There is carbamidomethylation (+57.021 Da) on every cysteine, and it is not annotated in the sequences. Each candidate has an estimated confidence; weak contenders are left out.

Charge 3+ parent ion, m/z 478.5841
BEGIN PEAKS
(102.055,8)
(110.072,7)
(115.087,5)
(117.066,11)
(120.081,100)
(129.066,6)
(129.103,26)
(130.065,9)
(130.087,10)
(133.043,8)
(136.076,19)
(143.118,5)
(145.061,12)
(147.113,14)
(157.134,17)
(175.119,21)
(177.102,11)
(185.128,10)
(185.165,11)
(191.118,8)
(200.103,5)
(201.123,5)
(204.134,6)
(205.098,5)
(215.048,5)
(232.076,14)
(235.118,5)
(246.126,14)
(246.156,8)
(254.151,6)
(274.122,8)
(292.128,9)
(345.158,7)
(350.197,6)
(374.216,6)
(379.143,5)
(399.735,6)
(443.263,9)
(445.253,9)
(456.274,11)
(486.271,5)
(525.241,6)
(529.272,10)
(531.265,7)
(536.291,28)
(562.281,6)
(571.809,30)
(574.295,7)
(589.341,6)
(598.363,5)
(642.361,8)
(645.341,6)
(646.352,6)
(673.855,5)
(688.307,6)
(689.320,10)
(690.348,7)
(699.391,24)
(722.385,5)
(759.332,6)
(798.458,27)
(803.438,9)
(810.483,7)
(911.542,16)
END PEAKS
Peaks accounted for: y1 (147.113), y2 (204.134), y5 (486.271), y6 (642.361), y7 (699.391), y7++ (350.197), y8 (798.458), y8++ (399.735), y9 (911.542), y9++ (456.274), y10++ (536.291), y11++ (571.809), y12++ (645.341), y13++ (673.855), b2 (145.061), b3 (292.128), y1-H2O (129.103), y1-NH3 (130.087), b3-H2O (274.122), b4-H2O (345.158), a2 (117.066), AG internal (129.066), GF-CO internal (177.102), GF internal (205.098), AC internal (232.076), FAC internal (379.143), immonium F (120.081), immonium C(cam) (133.043)
Rank 1: SGFACLVGRPNAGK - 99%
Chemical formula: C61H100N20O18S
Monoisotopic mass: 1432.7245 Da
Mass error: +4.1 ppm
Backbone bonds with an ion: 11 of 13
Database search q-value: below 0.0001
Protein: GTPase Era (era, Q0RP71)
Taxon: Frankia alni
Likely also present: KLQFEVDEAQAR, charge 3, m/z 478.58; its peaks: y1 (175.119), y2 (246.156), y3 (374.216), y4 (445.253), y5 (574.295), b5 (646.352), y6 (689.320)

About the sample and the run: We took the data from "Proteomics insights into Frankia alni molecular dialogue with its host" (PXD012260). Taxonomy: Frankia alni ACN14a. Sample conditions: strain: ACN14a. The protease used was trypsin. Analysis was carried out on Q Exactive.